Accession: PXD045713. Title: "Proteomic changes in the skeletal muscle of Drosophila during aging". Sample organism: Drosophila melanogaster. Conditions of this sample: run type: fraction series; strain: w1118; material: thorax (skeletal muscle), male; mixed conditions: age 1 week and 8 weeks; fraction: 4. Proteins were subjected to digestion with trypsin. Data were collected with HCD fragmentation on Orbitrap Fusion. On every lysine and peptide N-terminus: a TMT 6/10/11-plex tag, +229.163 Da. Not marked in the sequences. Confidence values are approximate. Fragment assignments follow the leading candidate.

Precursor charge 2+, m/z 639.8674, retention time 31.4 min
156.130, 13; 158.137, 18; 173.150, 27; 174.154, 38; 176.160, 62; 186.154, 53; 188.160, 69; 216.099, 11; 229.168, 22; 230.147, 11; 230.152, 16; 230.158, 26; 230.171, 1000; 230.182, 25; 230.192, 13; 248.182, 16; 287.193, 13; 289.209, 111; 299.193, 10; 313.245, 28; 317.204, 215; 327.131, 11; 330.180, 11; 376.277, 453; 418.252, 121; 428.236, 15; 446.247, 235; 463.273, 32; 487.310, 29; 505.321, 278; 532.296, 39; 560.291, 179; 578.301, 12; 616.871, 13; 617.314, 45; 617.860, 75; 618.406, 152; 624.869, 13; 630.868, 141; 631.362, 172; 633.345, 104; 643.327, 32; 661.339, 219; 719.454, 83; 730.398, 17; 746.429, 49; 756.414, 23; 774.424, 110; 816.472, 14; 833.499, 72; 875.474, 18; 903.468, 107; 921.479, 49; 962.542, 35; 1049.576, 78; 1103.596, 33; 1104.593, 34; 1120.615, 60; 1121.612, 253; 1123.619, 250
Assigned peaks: y1 +K = 376.277, y2 +E = 505.321, y3 +I = 618.406, y4 +T = 719.454, y5 +N = 833.499, y6 +E = 962.542, b1 +S = 317.204, b2 +E = 446.247, b3 +N = 560.291, b4 +T = 661.339, b5 +I = 774.424, b6 +E = 903.468, y2-H2O = 487.310, y5-NH3 = 816.472, b2-H2O = 428.236, b4-H2O = 643.327, b5-H2O = 756.414, a1 = 289.209, a2 = 418.252, a3 = 532.296, a4 = 633.345, a5 = 746.429, a6 = 875.474, p-H2O++ = 630.868, p-NH3++ = 631.362, int(NT) = 216.099, cleaved tag = 230.171
Candidate sequences:
1. SENTIEK (confidence 99%)
Chemical formula: C49[13C]8H97N11[15N]2O19; Calculated mass: 1277.7233 Da; Precursor error: -2.4 ppm; Bonds covered: 6 of 6; Protein match: Apolipophorins (apolpp, Q9V496); Residues: 1487-1493; Taxon: Drosophila melanogaster; Neutral mass: 1277.720 Da